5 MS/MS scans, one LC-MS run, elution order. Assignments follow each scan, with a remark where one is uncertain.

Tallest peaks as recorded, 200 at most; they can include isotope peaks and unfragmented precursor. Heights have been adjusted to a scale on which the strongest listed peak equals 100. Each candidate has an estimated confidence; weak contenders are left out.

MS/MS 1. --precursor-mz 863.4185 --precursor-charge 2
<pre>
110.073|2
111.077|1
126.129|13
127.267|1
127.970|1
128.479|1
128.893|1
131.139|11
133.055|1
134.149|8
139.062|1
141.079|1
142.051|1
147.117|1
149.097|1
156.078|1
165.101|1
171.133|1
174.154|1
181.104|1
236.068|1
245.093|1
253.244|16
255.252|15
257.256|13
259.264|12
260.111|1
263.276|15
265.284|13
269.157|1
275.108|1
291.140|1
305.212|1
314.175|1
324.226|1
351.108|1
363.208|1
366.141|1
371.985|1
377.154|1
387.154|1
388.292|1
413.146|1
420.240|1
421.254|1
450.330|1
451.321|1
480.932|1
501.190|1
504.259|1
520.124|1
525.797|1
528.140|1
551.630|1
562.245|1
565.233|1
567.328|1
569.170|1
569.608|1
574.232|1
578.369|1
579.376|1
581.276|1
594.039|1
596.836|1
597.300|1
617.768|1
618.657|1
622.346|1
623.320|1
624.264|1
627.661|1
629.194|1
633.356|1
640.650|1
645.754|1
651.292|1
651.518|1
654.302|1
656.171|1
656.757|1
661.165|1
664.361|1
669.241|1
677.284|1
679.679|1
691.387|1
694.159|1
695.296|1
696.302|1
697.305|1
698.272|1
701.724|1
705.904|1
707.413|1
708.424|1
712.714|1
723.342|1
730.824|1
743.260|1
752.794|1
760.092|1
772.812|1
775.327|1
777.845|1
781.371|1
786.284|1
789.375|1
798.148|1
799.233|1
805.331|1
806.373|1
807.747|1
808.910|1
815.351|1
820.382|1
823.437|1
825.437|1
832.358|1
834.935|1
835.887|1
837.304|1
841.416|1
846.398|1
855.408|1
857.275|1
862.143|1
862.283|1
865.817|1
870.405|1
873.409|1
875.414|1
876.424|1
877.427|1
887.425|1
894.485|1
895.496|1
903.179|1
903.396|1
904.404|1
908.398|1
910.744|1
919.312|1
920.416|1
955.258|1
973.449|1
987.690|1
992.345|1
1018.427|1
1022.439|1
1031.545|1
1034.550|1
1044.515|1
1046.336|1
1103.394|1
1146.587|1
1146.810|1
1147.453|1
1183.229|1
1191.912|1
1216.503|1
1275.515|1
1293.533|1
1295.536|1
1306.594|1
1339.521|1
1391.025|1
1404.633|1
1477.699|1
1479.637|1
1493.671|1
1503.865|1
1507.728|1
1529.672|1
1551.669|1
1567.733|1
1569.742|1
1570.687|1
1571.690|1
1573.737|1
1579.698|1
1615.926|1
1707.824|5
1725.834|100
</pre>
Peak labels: 451.321 y1 +K[TMTpro] | 579.376 y2 +Q | 708.424 y3 +E | 823.437 y4 +D | 894.485 y5 +A | 1031.545 y6 +H | 1146.587 y7 +D | 1306.594 y8 +C[Carbamidomethyl] | 420.240 b1 +[TMTpro]-D | 695.296 b3 +C[Carbamidomethyl]D | 832.358 b4 +H | 903.396 b5 +A | 1018.427 b6 +D | 1147.453 b7 +E | 574.232 b7²⁺ | 1275.515 b8 +Q | 691.387 y3-NH3 | 677.284 b3-H2O | 565.233 b7-H2O²⁺ | 1725.834 precursor | 110.073 imm. H | 305.212 tag ion | 126.129 reporter ion | 131.139 reporter ion | 134.149 reporter ion | 111.077 imm. H+i | 696.302 b3+i | 697.305 b3+2i | 895.496 y5+i | 904.404 b5+i
Ranking:
1) [TMTpro]-DC[Carbamidomethyl]DHADEQK[TMTpro]	0.90
Modifications: a TMTpro tag on the N-terminus, carbamidomethylation on C2 and a TMTpro tag on K9
Monoisotopic mass: 1724.8285 Da

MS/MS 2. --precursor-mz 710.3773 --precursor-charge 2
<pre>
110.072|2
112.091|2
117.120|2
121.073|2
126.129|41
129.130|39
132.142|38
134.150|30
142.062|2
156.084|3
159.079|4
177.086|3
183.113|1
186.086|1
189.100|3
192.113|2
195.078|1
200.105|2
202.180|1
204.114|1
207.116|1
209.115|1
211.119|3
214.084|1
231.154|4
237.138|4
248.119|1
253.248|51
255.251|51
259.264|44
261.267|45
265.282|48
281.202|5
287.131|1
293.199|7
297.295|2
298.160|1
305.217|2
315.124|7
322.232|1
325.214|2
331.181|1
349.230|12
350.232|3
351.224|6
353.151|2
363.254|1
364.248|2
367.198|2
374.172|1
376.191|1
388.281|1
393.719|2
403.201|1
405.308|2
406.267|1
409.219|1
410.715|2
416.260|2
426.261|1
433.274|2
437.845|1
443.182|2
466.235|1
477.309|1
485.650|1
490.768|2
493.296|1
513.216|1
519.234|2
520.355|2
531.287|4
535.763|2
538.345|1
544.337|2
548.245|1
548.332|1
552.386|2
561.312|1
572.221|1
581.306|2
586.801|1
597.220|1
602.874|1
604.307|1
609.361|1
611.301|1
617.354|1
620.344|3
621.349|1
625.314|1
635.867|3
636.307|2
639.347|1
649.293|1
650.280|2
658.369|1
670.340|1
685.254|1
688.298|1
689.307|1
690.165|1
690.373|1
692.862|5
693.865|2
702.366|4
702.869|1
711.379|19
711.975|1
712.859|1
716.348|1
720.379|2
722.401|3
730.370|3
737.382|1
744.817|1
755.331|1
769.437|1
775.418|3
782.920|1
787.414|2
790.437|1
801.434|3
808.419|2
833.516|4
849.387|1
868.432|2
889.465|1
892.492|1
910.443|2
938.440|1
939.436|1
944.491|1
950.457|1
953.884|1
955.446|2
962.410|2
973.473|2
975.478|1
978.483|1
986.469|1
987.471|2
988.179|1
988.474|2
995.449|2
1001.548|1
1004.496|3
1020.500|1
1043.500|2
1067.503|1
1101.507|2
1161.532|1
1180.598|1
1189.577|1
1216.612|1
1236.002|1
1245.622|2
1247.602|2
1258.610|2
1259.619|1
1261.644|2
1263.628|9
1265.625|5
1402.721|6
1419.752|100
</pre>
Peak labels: 416.260 y3 +LQR | 531.287 y4 +D | 730.370 y6 +QA | 987.471 y8 +EQ | 433.274 b1 +[TMTpro]-Q | 690.373 b3 +EQ | 889.465 b5 +QA | 1004.496 b6 +D | 1245.622 b8 +LQ | 986.469 b6-H2O | 1419.752 precursor | 126.129 reporter ion | 129.130 reporter ion | 132.142 reporter ion | 134.150 reporter ion | 988.474 y8+i
Ranking:
1) [TMTpro]-QEQQADLQR	0.90
Modifications: a TMTpro tag on the N-terminus
Monoisotopic mass: 1418.7438 Da

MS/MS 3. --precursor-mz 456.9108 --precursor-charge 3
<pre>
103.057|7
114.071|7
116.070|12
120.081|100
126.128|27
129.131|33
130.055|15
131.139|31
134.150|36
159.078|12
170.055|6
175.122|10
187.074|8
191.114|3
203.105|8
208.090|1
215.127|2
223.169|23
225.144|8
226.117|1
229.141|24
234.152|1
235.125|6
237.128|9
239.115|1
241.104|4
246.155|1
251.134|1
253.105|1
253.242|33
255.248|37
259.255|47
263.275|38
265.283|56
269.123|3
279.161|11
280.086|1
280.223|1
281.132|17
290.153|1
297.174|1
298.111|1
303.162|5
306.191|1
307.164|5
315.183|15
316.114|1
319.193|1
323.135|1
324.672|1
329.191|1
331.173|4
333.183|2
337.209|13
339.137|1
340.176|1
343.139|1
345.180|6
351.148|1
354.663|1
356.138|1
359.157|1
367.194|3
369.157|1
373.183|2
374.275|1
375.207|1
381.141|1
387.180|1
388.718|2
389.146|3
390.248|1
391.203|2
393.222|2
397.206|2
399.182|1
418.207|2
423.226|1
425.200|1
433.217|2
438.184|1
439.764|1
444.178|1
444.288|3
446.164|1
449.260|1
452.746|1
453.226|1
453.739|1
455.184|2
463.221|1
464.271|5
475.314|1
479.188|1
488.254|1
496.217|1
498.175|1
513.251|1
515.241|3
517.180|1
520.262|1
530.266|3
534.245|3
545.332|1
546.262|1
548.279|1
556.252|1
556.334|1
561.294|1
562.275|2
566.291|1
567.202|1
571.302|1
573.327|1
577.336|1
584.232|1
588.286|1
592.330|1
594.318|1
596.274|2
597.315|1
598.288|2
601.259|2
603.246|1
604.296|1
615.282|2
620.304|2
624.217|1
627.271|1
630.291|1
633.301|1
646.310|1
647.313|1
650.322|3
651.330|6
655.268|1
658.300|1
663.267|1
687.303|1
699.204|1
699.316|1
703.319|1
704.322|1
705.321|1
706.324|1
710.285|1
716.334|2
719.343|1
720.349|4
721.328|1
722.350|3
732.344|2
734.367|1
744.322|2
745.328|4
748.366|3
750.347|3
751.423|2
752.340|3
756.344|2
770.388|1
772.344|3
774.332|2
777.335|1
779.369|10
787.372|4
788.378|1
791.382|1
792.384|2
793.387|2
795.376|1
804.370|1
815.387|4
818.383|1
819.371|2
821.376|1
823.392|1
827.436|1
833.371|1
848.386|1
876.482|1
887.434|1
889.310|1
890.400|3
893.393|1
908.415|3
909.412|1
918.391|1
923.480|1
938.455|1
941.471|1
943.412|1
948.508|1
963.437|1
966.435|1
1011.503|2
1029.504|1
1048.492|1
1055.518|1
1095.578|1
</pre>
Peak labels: 175.122 y1 +R | 246.155 y2 +A | 393.222 y3 +F | 464.271 y4 +A | 650.322 y6 +GE | 779.369 y7 +E | 908.415 y8 +E | 388.718 b4²⁺ | 633.301 y6-NH3 | 890.400 y8-H2O | 573.327 b2-NH3 | 120.081 imm. F | 126.128 reporter ion | 129.131 reporter ion | 131.139 reporter ion | 134.150 reporter ion | 909.412 y8+i
Ranking:
1) [TMTpro]-REEGEAFAR	0.65

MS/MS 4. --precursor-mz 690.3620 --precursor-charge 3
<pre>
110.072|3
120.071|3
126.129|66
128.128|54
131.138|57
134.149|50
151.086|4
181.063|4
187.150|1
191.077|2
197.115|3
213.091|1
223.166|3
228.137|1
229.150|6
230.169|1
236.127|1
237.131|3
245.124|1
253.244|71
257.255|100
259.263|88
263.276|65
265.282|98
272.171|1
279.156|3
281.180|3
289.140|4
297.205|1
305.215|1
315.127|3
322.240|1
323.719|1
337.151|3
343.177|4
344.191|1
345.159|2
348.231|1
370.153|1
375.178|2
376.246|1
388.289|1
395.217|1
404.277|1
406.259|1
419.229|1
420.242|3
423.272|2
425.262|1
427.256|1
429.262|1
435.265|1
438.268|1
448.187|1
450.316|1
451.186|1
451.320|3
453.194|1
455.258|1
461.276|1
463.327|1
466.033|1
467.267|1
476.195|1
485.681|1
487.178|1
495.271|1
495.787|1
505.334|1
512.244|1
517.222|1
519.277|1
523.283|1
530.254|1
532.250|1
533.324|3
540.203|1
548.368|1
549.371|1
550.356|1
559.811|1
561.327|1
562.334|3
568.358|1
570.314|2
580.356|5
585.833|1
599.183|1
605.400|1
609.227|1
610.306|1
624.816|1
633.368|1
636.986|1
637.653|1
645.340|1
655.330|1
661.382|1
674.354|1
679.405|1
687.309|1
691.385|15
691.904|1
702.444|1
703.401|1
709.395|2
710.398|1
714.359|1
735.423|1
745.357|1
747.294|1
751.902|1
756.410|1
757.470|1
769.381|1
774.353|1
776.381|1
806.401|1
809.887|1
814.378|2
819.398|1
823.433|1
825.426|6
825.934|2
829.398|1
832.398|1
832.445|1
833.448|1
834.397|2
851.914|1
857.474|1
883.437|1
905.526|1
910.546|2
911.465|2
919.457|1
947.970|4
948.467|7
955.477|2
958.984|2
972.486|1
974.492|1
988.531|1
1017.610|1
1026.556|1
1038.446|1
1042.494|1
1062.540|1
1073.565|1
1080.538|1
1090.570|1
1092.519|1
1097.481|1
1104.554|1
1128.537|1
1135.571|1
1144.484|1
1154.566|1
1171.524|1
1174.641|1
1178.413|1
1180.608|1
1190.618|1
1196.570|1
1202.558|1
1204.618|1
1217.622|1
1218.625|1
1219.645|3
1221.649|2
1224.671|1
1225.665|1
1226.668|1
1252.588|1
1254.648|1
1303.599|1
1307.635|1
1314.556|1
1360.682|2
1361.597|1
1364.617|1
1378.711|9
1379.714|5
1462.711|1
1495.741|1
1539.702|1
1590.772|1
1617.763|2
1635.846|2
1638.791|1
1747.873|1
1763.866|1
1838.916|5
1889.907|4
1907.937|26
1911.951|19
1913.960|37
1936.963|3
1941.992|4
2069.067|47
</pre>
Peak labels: 451.320 y1 +K[TMTpro] | 580.356 y2 +E | 709.395 y3 +E | 823.433 y4 +N | 1080.538 y6 +EQ | 825.426 y11²⁺ | 420.242 b1 +[TMTpro]-D | 533.324 b2 +L | 661.382 b3 +Q | 495.271 b6²⁺ +GRD | 1360.682 b9 +EQN | 745.357 b10²⁺ +E | 809.887 b11²⁺ +E | 1062.540 y6-H2O | 857.474 b5-NH3 | 505.334 a2 | 2069.067 precursor | 305.215 tag ion | 126.129 reporter ion | 128.128 reporter ion | 131.138 reporter ion | 134.149 reporter ion | 710.398 y3+i | 825.934 y11²⁺+i
Ranking:
1) [TMTpro]-DLQGRDEQNEEK[TMTpro]	0.90
Modifications: a TMTpro tag on the N-terminus and a TMTpro tag on K12
Monoisotopic mass: 2068.0682 Da

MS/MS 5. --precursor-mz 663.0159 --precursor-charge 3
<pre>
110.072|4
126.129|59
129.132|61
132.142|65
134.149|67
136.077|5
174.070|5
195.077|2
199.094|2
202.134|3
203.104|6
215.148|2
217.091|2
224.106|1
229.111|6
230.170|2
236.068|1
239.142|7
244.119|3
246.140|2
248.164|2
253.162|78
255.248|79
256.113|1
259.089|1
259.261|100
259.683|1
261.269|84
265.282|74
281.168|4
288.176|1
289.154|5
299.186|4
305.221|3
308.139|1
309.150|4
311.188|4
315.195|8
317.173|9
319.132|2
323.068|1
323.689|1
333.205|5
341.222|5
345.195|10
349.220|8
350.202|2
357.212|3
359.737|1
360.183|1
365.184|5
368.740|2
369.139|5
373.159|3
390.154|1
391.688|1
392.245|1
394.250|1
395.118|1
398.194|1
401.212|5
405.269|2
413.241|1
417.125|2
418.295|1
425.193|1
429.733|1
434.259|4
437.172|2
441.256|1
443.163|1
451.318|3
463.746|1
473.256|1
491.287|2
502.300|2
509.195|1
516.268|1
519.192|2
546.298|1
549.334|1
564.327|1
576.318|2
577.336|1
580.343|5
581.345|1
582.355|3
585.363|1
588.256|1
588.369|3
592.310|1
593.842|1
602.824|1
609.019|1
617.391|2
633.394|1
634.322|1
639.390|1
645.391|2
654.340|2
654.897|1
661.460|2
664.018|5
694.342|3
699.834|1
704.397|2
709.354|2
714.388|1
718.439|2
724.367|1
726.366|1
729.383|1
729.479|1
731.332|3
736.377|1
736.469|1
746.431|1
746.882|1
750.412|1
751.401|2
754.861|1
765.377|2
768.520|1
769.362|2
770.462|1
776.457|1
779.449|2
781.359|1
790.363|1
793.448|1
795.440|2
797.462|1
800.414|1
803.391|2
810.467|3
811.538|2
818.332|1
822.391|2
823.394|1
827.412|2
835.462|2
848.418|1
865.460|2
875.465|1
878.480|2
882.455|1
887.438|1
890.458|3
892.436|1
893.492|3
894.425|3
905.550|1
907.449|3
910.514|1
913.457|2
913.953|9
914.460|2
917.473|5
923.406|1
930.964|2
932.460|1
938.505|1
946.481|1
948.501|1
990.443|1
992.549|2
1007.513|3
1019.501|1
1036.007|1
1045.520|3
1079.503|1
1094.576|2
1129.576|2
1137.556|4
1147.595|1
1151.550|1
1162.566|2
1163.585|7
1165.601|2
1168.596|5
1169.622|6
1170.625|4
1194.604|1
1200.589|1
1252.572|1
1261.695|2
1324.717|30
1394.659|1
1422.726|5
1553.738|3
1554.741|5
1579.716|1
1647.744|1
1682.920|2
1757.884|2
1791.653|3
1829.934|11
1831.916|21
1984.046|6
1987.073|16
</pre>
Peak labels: 451.318 y1 +K[TMTpro] | 736.469 y3 +ER | 368.740 y3²⁺ | 1422.726 y9 | 434.259 b1 +[TMTpro]-E | 694.342 b3 +ME | 765.377 b4 +A | 894.425 b5 +E | 1007.513 b6 +L | 718.439 y3-H2O | 359.737 y3-H2O²⁺ | 602.824 y7-H2O²⁺ | 126.129 reporter ion | 129.132 reporter ion | 132.142 reporter ion | 134.149 reporter ion
Ranking:
1) [TMTpro]-EMEAELEDERK[TMTpro]	0.50

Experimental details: organism=Cricetulus griseus. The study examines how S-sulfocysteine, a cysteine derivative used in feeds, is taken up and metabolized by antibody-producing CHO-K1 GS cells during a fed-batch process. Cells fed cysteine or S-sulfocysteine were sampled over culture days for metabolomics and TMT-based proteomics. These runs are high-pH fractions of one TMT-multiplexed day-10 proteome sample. Recorded for this sample: run type: fraction series; strain: CHO-K1 GS; material: cells; extract: tryptic peptides, high pH reversed-phase fraction; fraction: fraction 1. Proteins were proteolysed with trypsin. Instrument: timsTOF Pro.